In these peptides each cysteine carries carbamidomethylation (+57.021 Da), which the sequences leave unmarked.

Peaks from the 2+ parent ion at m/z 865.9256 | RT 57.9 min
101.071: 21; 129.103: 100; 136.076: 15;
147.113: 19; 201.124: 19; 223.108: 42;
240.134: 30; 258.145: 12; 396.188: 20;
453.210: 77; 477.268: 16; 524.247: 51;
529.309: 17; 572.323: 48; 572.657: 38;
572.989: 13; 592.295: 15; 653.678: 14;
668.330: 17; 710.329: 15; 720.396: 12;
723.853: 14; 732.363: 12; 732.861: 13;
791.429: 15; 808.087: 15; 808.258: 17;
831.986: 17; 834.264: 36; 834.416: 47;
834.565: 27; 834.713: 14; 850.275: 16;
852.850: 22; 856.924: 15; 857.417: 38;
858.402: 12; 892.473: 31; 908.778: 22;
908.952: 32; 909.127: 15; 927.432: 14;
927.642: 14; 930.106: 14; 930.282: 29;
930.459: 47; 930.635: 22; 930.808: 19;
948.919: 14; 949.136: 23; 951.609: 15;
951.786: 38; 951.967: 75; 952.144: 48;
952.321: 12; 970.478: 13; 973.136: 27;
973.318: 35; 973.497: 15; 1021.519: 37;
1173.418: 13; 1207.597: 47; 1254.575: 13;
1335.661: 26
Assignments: y1 147.113; y4 477.268; y5 592.295; y6 720.396; y7 791.429; y8 892.473; y9 1021.519; y10 1207.597; y12 1335.661; y12²⁺ 668.330; y13²⁺ 732.363; b4 396.188; b5 453.210; b6 524.247; b7 710.329; b12 1254.575; y1-H2O 129.103; y2-NH3 258.145; y13-NH3²⁺ 723.853; a3 240.134; parent-H2O²⁺ 856.924; parent-NH3²⁺ 857.417; imm Q 101.071; y13²⁺ isotope 732.861
Candidate: (pyro)-QGVQGAWETAKDTTQK, probability 99%
Monoisotopic mass: 1729.8271 Da; Error: +5.5 ppm; Explained intensity: 40%; Cleavages seen: 11 of 15; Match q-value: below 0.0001; Neutral mass: 1729.837 Da

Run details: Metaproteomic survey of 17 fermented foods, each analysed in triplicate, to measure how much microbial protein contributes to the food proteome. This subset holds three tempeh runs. Recorded for this sample: material: tempeh; extract: SDS lysate, S-Trap tryptic peptides. Enzymatic digestion was performed using trypsin. The instrument was Orbitrap Exploris 480, and the fragmentation method was HCD.